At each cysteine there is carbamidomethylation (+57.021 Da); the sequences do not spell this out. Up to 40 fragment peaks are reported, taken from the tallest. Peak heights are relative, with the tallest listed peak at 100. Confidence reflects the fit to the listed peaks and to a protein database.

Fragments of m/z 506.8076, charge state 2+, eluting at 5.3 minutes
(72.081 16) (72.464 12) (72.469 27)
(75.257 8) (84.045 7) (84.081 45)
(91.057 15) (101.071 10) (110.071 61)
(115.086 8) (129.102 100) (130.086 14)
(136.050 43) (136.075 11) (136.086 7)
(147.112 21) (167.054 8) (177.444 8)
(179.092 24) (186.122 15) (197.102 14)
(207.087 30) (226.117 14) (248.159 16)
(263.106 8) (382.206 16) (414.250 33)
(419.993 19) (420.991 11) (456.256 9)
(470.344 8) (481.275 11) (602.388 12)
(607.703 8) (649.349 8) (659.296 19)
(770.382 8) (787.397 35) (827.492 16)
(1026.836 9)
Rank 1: GKPQGVVVTK (90%)
PTMs: none | Chemical formula: C45H81N13O13 | Calculated monoisotopic mass: 1011.6077 Da | Precursor error: -6.9 ppm | Bonds covered: 4 of 9 | From protein: Putative periplasmic serine endoprotease DegP-like (NITMOv2_0222, A0A0K2G6R1) | Residues: 421-430 | Species: Nitrospira moscoviensis | Neutral mass: 1011.601 Da
Annotated peaks: 147.112 is y1, 248.159 is y2, 602.388 is y6, 827.492 is y8, 414.250 is y8^2, 186.122 is b2, 129.102 is y1-H2O, 130.086 is y1-NH3, 226.117 is b5-NH3^2, 382.206 is internal PQGV, 481.275 is internal PQGVV, 72.081 is immonium V, 84.045 is immonium Q-NH3, 84.081 is immonium K-NH3, 101.071 is immonium Q

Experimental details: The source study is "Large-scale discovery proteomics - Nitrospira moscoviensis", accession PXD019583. Organism of origin: Nitrospira moscoviensis. Conditions of this sample: run type: fraction series; strain: M-1; genome: NZ_CP011801.1; material: cells; medium: NOB mineral salts medium with nitrite; setting: membrane bioreactor, steady state; extract: soluble protein fraction, high pH reversed-phase fractionated; fraction: high pH fraction 3. The digesting enzyme was trypsin. Acquired on Q Exactive.